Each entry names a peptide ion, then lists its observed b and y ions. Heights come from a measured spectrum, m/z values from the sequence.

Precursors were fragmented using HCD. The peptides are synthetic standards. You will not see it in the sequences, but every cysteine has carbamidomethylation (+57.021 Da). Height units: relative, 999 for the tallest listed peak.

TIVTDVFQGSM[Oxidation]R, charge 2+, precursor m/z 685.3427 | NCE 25
175.119	28	y1+
215.139	999	b2+
314.207	313	b3+
322.154	25	y2+
371.171	7	y6++
409.186	54	y3+
415.255	88	b4+
420.705	6	y7++
466.208	342	y4+
478.219	14	y8++
528.743	63	y9++
530.282	148	b5+
578.277	276	y10++
594.266	252	y5+
629.350	87	b6+
634.819	10	y11++
741.335	591	y6+
776.419	52	b7+
840.403	193	y7+
904.477	20	b8+
955.430	293	y8+
961.499	7	b9+
1048.531	2	b10+
1056.478	606	y9+
1155.546	495	y10+
1195.566	1	b11+
1268.630	2	y11+

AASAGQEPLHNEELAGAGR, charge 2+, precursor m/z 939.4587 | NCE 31
143.081	41	b2+
175.119	46	y1+
230.114	98	b3+
232.140	74	y2+
301.151	42	b4+
303.178	35	y3+
358.172	50	b5+
360.199	162	y4+
431.236	134	y5+
486.231	67	b6+
527.257	145	y10++
544.320	126	y6+
583.799	22	y11++
615.273	152	b7+
632.326	292	y12++
673.363	108	y7+
696.847	41	y13++
712.326	21	b8+
760.876	26	y14++
789.387	206	y15++
802.405	113	y8+
824.906	142	y16++
825.410	116	b9+
868.422	197	y17++
903.940	47	y18++
916.448	388	y9+
962.469	87	b10+
1053.507	341	y10+
1076.512	33	b11+
1166.591	72	y11+
1205.555	32	b12+
1263.644	999	y12+
1334.597	41	b13+
1392.687	170	y13+
1447.681	38	b14+
1518.718	38	b15+
1520.745	33	y14+
1577.767	82	y15+
1646.777	14	b17+
1648.804	14	y16+
1703.798	11	b18+

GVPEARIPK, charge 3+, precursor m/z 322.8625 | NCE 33
147.113	349	y1+
157.097	204	b2+
244.166	448	y2+
254.150	16	b3+
292.698	40	y5++
405.745	191	y7++
513.351	64	y4+
584.388	722	y5+
713.430	999	y6+
723.415	13	b7+

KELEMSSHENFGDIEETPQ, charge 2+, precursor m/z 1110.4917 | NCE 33
147.076	165	y1+
244.129	999	y2+
258.145	18	b2+
345.177	107	y3+
371.229	15	b3+
500.271	12	b4+
536.242	11	b9++
593.264	18	b10++
631.312	18	b5+
666.798	16	b11++
695.309	12	b12++
718.344	11	b6+
752.822	172	b13++
805.376	7	b7+
809.364	31	b14++
873.886	45	b15++
938.407	24	b16++
942.435	34	b8+
988.931	20	b17++
1071.478	37	b9+
1185.521	20	b10+
1332.589	17	b11+
1504.637	19	b13+

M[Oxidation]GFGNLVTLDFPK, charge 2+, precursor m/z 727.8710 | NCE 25
147.113	26	y1+
205.064	373	b2+
244.166	485	y2+
352.133	663	b3+
391.234	343	y3+
409.154	115	b4+
506.261	231	y4+
523.197	142	b5+
619.345	190	y5+
625.843	74	y11++
636.281	242	b6+
720.393	994	y6+
735.349	160	b7+
819.461	950	y7+
836.397	43	b8+
932.545	376	y8+
949.481	37	b9+
1046.588	264	y9+
1064.508	122	b10+
1103.609	999	y10+
1211.577	66	b11+
1250.678	219	y11+
1307.699	126	y12+

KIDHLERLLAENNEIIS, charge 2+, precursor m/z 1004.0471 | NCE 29
110.071	7	immonium H
219.134	25	y2+
242.186	10	b2+
332.218	6	y3+
357.213	72	b3+
461.261	6	y4+
494.272	32	b4+
559.838	9	b9++
595.356	20	b10++
607.356	36	b5+
659.878	33	b11++
689.346	26	y6+
716.899	56	b12++
736.399	25	b6+
773.920	158	b13++
825.944	7	y14++
838.442	999	b14++
892.500	14	b7+
894.984	846	b15++
951.526	460	b16++
1005.584	23	b8+
1118.668	104	b9+
1189.705	73	b10+
1271.695	10	y11+
1318.748	58	b11+
1400.738	14	y12+
1432.791	27	b12+
1513.822	16	y13+
1650.881	26	y14+
1675.876	26	b14+
1788.960	10	b15+

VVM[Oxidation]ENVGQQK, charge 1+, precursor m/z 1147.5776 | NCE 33
199.144	58	b2+
275.171	110	y2+
346.180	118	b3+
403.230	68	y3+
460.251	999	y4+
475.222	96	b4+
559.320	329	y5+
589.265	283	b5+
673.363	307	y6+
688.333	265	b6+
745.355	58	b7+
802.405	145	y7+
873.413	50	b8+
949.441	103	y8+

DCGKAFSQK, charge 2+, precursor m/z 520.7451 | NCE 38
147.113	999	y1+
275.171	117	y2+
362.203	520	y3+
509.272	273	y4+
532.218	382	b5+
679.287	237	b6+
766.319	133	b7+

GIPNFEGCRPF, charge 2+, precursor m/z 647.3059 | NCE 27
166.086	17	y1+
171.113	13	b2+
263.139	29	y2+
268.166	2	b3+
419.240	15	y3+
456.705	2	y7++
513.727	7	y8++
529.277	7	b5+
562.253	999	y9++
579.271	13	y4+
618.795	3	y10++
636.292	114	y5+
658.320	2	b6+
765.335	89	y6+
912.403	137	y7+
1026.446	88	y8+
1031.473	8	b9+
1123.499	106	y9+